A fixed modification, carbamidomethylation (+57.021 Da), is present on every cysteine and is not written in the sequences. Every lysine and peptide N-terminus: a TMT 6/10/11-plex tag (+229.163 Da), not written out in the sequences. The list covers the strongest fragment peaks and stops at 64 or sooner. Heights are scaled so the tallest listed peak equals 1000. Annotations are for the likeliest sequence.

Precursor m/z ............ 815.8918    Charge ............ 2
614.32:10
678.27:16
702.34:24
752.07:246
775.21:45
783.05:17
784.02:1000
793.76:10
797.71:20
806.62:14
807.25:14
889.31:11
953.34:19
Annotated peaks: no assignments
Best hit: EGM(ox)DM(ox)NYIIQR (60%)
Measured neutral mass: 1629.769 Da

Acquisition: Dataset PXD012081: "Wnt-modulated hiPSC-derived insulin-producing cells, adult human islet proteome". Organism(s): Homo sapiens. Sample conditions: run type: fraction series; material: hiPSC-derived pancreatic endocrine cells and adult pancreatic islets (mixed in TMT pool); extract: basic pH reversed-phase peptide fraction. The peptides come from proteins digested with trypsin. Recorded with CID fragmentation (instrument: Orbitrap Fusion). Fragment m/z values are accurate only to about 0.5.